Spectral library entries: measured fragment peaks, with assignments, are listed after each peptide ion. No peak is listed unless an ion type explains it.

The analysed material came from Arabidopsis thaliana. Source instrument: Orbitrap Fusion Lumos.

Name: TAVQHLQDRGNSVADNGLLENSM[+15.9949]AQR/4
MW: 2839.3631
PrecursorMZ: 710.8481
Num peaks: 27
175.119 13 y1
215.139 9 int(LE-28)
243.134 9 int(LE)
374.215 13 y3
482.731 8 y8(2+)
521.251 9 y4
588.620 10 b17(3+)
608.281 23 y5
654.330 9 b12(2+)
658.329 19 y6-64
703.859 9 b13(2+)
705.295 9 y6-17
722.324 48 y6
739.383 18 b14(2+)
787.368 27 y7-64
796.892 33 b15(2+)
834.338 14 y7-17
851.369 62 y7
853.914 7 b16(2+)
873.417 8 b17-18(2+)
873.919 10 b17-17(2+)
882.425 100 b17(2+)
900.455 10 y8-64
938.967 32 b18(2+)
939.464 64 b18(2+) M+1
947.426 8 y8-17
964.453 35 y8
Confidence in the match: 99%

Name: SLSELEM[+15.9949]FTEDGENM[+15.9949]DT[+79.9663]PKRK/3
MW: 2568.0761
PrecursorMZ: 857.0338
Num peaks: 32
173.129 100 a2
201.124 39 b2
217.082 18 int(SE)
243.135 6 int(EL)
270.145 9 b3-18
288.156 12 b3
303.215 6 y2
312.156 6 int(LSE-18)
330.166 12 int(LSE)
399.188 19 b4-18
417.198 12 b4
512.272 7 b5-18
528.362 31 y4
611.400 6 y5-98
636.277 8 y10(2+)
759.848 9 y13-98(2+)
808.831 13 y13(2+)
833.381 12 y14-98(2+)
882.369 17 y14(2+)
906.900 10 y15-98(2+)
923.889 9 y15-64(2+)
955.887 13 y15(2+)
988.408 7 y16-64(2+)
1011.402 9 y16-18(2+)
1020.407 15 y16(2+)
1027.964 8 y17-98(2+)
1044.952 7 y17-64(2+)
1076.950 11 y17(2+)
1136.000 16 y19-98(2+)
1152.989 12 y19-64(2+)
1184.989 16 y19(2+)
1271.549 9 y10
Confidence in the match: 98%

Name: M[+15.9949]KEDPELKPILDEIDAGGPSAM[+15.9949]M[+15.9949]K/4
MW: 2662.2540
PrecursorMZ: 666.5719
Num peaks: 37
129.103 19 y1-18
183.149 11 int(PI-28)
211.144 9 int(PI)
229.119 14 int(LD)
245.077 8 int(ED)
276.138 9 b2
316.658 12 y6-64(2+)
348.657 59 y6(2+)
377.166 19 y7(2+)
405.678 10 y8(2+)
439.256 10 int(PILD)
441.189 9 y3
512.221 12 y4
520.208 35 b4
535.252 8 y5-64
568.304 9 int(PILDE)
599.253 21 y5
599.313 9 b10(2+)
632.307 23 y6-64
655.856 17 b11(2+)
689.329 13 y7-64
696.306 52 y6
713.370 39 b12(2+)
746.356 25 y8-64
753.328 22 y7
768.885 8 b13-18(2+)
777.891 100 b13(2+)
810.349 54 y8
817.389 9 y9-64
834.434 11 b14(2+)
859.387 24 b7
860.380 8 b7 M+1
881.386 15 y9
891.946 43 b15(2+)
932.415 15 y10-64
987.484 8 b8
996.413 22 y10
Confidence in the match: 99%